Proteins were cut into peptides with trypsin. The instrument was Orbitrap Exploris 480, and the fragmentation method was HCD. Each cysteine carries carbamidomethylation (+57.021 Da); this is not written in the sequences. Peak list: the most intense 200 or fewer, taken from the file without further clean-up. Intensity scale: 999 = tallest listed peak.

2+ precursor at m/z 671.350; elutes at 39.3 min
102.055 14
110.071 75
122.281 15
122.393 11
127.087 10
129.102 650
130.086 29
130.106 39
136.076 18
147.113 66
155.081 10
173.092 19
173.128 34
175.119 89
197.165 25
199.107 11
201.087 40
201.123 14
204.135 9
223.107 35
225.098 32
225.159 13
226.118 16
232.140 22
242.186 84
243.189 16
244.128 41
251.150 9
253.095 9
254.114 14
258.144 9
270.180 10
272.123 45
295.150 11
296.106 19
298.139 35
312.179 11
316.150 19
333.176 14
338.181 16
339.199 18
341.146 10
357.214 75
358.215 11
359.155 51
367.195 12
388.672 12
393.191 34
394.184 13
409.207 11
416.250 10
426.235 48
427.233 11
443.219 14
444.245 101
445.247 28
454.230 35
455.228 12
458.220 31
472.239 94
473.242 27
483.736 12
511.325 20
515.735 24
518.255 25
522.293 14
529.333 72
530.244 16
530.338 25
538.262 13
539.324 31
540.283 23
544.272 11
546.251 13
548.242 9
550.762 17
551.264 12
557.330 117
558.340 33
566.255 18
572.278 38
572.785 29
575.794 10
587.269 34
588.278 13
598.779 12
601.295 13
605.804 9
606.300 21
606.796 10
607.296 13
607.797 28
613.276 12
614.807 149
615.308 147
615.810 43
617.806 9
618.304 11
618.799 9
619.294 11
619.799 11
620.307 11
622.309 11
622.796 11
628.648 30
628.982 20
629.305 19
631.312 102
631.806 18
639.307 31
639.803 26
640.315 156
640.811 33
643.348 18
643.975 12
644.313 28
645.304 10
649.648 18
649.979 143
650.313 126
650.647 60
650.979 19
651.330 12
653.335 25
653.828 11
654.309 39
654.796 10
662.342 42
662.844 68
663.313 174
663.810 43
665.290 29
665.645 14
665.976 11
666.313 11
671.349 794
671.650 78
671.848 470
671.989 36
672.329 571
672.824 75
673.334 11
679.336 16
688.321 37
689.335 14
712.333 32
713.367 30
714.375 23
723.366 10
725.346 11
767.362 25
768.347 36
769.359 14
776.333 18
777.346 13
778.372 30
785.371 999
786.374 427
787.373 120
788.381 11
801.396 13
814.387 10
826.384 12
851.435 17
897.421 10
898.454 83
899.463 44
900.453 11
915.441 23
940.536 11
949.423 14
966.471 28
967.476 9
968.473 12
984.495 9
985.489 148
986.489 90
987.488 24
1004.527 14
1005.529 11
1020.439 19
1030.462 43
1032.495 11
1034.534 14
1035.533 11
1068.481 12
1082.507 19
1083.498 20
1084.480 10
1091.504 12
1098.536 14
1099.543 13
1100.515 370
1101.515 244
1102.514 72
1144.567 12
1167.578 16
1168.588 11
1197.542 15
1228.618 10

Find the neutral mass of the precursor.
The m/z less the proton mass (1.00728), all multiplied by 2, is 1340.685 Da.

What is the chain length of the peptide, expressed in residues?
The peptide is 12 residues long.

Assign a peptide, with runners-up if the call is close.
IKDSLPTGSMHR, probability 99%

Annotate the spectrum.
110.07: imm(H), 173.13: int(SL-CO), 175.12: y1, 199.11: int(PT), 201.12: int(SL), 225.16: b2-NH3, 242.19: b2, 243.19: b2 isotope, 244.13: int(KD), 295.15: y2-NH3, 298.14: int(DSL-H2O), 312.18: y2, 316.15: int(DSL), 339.20: b3-H2O, 357.21: b3, 358.22: b3 isotope, 393.19: y7++, 416.25: a4, 426.24: b4-H2O, 443.22: y3, 444.25: b4, 445.25: b4 isotope, 529.33: a5, 530.24: y4, 530.34: a5 isotope, 539.32: b5-H2O, 550.76: y10++, 551.26: y10++ isotope, 557.33: b5, 587.27: y5, 605.80: y11-H2O++, 606.30: y11-NH3++, 606.80: y11-NH3++ isotope, 607.30: y11-NH3++ 2nd isotope, 614.81: y11++, 615.31: y11++ isotope, 615.81: y11++ 2nd isotope, 662.34: p-H2O++, 662.84: p-NH3++, 671.35: p++, 671.85: p++ isotope, 688.32: y6, 767.36: y7-H2O, 768.35: y7-NH3, 785.37: y7, 786.37: y7 isotope, 787.37: y7 2nd isotope, 788.38: y7 3rd isotope, 898.45: y8, 899.46: y8 isotope, 968.47: y9-NH3, 985.49: y9, 986.49: y9 isotope, 987.49: y9 2nd isotope, 1082.51: y10-H2O, 1083.50: y10-NH3, 1100.52: y10, 1101.52: y10 isotope, 1102.51: y10 2nd isotope, 1167.58: b11, 1168.59: b11 isotope, 1228.62: y11
Probable co-eluting peptide: EAIDHLM[Oxidation]ANGEK, charge 2, m/z 672.32; its peaks: 147.11: y1, 201.09: b2, 333.18: y3, 518.26: y5, 566.26: b5, 665.29: y6, 679.34: b6, 778.37: y7, 915.44: y8, 1030.46: y9, 1068.48: b10